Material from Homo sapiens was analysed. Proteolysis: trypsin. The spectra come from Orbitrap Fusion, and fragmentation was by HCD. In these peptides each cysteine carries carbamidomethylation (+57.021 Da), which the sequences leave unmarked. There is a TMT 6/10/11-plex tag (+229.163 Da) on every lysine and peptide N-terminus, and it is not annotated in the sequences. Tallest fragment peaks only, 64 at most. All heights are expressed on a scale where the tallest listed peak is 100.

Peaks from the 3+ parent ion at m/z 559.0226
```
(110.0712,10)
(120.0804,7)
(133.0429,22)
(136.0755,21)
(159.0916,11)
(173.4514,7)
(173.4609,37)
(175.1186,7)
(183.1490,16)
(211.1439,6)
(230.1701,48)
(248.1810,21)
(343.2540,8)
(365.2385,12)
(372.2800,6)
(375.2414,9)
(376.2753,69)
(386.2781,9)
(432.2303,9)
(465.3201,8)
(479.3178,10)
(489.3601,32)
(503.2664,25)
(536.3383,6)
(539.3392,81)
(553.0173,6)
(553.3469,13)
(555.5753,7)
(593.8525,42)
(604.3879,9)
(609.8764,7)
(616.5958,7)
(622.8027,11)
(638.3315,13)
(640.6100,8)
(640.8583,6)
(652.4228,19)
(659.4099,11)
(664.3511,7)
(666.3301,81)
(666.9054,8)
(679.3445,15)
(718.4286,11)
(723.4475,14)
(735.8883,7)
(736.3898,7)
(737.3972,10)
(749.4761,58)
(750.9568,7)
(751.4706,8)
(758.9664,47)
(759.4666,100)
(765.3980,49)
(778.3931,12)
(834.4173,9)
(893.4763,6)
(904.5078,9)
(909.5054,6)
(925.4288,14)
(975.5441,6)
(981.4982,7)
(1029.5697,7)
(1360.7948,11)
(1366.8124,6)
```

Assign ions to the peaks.
y1+ 376.28; y2+ 489.36; y3+ 604.39; y4+ 718.43; y5+ 904.51; y6+ 975.54; y7++ 666.91; b1+ 343.25; b3++ 386.28; b4++ 479.32; b5++ 536.34; b6++ 593.85; prec-H2O+++ 553.02; prec-NH3+++ 553.35; imm. W 159.09; tag ion 230.17

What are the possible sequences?
LKAWNDIK
Conf.: high
Lower-ranked matches: none in contention
Likely co-fragmented peptide: SDAYVCPLYK, 3+, precursor 558.64. Ions: b2+ 432.23; b3+ 503.27; y2+ 539.34; y3+ 652.42; b4+ 666.33; y4+ 749.48; b5+ 765.40; y5+ 909.51; b6+ 925.43